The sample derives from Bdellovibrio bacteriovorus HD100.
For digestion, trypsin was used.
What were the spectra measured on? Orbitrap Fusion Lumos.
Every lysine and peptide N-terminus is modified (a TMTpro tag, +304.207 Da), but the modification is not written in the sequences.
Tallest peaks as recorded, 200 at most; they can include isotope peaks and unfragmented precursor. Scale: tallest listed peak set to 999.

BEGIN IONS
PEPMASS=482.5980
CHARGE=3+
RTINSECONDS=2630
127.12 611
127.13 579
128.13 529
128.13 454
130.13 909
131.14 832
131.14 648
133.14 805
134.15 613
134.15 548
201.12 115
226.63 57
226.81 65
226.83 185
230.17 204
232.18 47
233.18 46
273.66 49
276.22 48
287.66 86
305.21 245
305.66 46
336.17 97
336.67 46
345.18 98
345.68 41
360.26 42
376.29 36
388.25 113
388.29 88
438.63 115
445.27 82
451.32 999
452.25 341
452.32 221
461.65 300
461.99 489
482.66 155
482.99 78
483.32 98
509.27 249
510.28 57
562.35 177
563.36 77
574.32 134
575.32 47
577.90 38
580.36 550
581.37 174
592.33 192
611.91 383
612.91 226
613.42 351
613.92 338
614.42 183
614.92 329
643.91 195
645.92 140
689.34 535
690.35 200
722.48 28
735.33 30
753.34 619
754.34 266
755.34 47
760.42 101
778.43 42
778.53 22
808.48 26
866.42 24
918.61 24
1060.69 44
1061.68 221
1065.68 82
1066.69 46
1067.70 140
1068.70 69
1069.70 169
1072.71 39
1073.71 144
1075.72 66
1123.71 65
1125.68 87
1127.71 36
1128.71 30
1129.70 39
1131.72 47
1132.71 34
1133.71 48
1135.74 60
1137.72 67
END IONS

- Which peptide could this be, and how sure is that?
  M[Oxidation]GEDLEK (prob. 99%)

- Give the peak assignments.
  tag reporter (127.12) | tag reporter (127.13) | tag reporter (128.13) | tag reporter (128.13) | tag reporter (130.13) | tag reporter (131.14) | tag reporter (131.14) | tag reporter (133.14) | tag reporter (134.15) | tag reporter (134.15) | cleaved tag (305.21) | b2-CH4SO (445.27) | y1 (451.32) | b1 (452.25) | y1 isotope (452.32) | b2 (509.27) | b2 isotope (510.28) | y2-H2O (562.35) | y2-H2O isotope (563.36) | b3-CH4SO (574.32) | b3-CH4SO isotope (575.32) | y2 (580.36) | y2 isotope (581.37) | b4-CH4SO (689.34) | b4-CH4SO isotope (690.35) | b4-H2O (735.33) | b4 (753.34) | b4 isotope (754.34) | b4 2nd isotope (755.34) | y4 (808.48) | b5 (866.42)

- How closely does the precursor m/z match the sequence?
  That is an error of -0.5 ppm, since the calculated m/z is 482.5982.